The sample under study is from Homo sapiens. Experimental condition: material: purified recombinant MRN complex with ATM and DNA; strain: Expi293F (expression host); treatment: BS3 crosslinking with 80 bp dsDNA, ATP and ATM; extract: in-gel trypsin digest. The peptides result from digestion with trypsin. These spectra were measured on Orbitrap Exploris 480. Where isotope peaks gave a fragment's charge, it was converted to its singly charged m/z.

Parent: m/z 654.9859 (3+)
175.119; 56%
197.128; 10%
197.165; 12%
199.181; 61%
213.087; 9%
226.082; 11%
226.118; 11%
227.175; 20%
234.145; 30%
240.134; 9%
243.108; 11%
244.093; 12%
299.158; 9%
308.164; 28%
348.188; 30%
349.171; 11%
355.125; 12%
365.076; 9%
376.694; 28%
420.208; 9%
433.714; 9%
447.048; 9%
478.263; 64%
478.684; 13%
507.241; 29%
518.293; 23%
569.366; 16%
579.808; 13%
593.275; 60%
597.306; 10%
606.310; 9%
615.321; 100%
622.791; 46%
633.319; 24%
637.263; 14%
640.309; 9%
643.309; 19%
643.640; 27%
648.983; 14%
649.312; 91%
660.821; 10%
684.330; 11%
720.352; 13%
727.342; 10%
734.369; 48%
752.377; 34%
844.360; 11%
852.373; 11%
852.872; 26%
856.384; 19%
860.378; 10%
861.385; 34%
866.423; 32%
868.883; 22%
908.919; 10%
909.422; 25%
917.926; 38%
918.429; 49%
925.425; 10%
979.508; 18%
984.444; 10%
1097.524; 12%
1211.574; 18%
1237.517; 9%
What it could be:
#1 KLD(-h2o)QEMEQLNHHTTTR | 0.50
#2 KLDQE(-h2o)MEQLNHHTTTR | 0.40
The site of the modification is ambiguous.
Protein match: DNA repair protein RAD50 (RAD50, Q92878)
Protein positions: 520-535
Organism: Homo sapiens
Neutral mass: 1961.936 Da
Peaks accounted for for the first candidate: y1 (175.119) | y4 (478.263) | y5 (615.321) | y5 2+ (308.164) | y6 (752.377) | y6 2+ (376.694) | y7 (866.423) | y7 2+ (433.714) | y8 (979.508) | y11 2+ (684.330) | y14 2+ (861.385) | y15 2+ (917.926) | b6 (727.342) | b7 (856.384) | b8 (984.444) | b9 (1097.524) | b10 (1211.574) | y5-H2O (597.306) | y5-H2O 2+ (299.158) | y6-H2O (734.369) | y14-H2O 2+ (852.373) | y14-NH3 2+ (852.872) | y15-H2O 2+ (908.919) | y15-NH3 2+ (909.422) | precursor-H2O 3+ (648.983) | precursor-NH3 3+ (649.312) | internal-D(-h2o)Q (226.082) | internal-D(-h2o)QE (355.125) | y15 2+ isotope (918.429)